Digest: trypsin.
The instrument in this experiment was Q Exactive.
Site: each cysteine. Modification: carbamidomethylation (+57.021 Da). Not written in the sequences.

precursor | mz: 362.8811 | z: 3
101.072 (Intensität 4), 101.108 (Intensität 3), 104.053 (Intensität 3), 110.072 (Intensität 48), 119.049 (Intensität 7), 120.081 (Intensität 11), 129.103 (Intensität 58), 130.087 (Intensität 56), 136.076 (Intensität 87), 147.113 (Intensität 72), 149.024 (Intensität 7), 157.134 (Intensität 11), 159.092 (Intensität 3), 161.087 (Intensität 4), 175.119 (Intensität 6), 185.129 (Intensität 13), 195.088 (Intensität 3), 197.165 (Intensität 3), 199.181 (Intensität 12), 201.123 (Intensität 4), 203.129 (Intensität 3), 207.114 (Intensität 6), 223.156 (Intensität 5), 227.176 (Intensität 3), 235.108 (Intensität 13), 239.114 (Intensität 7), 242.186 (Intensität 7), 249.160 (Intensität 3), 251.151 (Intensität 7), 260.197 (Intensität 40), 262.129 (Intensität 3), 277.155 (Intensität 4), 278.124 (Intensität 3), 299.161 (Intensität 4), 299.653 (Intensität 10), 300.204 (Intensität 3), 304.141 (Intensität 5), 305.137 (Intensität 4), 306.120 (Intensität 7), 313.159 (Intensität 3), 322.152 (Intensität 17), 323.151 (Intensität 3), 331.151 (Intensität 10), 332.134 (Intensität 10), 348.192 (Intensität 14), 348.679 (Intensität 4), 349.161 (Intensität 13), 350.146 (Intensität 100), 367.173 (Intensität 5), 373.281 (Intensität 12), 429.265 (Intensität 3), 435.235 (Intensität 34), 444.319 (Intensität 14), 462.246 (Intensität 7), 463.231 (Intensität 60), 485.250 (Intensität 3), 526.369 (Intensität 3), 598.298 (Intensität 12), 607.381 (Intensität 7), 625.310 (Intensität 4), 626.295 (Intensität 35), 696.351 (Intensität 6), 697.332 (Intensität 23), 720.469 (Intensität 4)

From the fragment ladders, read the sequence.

The precursor appears at m/z 362.8811 with charge 3+; its neutral mass is 1085.621 Da.

y ions read from the C-terminal end; the starting point is water plus a proton (19.018):
y1 147.113: +128.095 = K
y2 260.197: +113.084 = L/I
y3 373.281: +113.084 = L/I
y4 444.319: +71.038 = A
y5 607.381: +163.062 = Y
y6 720.469: +113.088 = L/I
From the final y ion to the whole peptide (MH+): 366.16 = a gap, left open

Together the steps give (366.16 Da)LYALLK, with each open stretch written as its mass. L stands for leucine or isoleucine, which have the same mass.

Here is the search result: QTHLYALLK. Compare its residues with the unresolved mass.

QTH accounts for the 366.16 gap (calc. 366.165).
Its calculated mass is 1085.623 Da, and the precursor gives 1085.621.

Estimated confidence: secure, 99%
Identified fragments: 350.146 is b3-NH3, 136.076 is Imm-Y, 147.113 is y1, 463.231 is b4-NH3, 129.103 is y1-H2O, 130.087 is y1-NH3, 110.072 is Imm-H, 260.197 is y2, 626.295 is b5-NH3, 697.332 is b6-NH3, 348.192 is internal-LYA, 444.319 is y4, 235.108 is internal-YA, 185.129 is internal-AL, 349.161 is b3-H2O, 373.281 is y3, 199.181 is internal-LL-CO, 157.134 is internal-AL-CO, 251.151 is internal-HL, 462.246 is b4-H2O, 242.186 is y2-H2O, 607.381 is y5, 239.114 is internal-TH, 207.114 is internal-YA-CO, 696.351 is b6-H2O, 367.173 is b3, 223.156 is internal-HL-CO, 277.155 is internal-LY, 625.310 is b5-H2O, 101.072 is a1, 720.469 is y6, 348.679 is b6-H2O^2, 249.160 is internal-LY-CO, 227.176 is internal-LL, 313.159 is b5-H2O^2, 429.265 is y7^2, 101.108 is Imm-K, 485.250 is internal-HLYA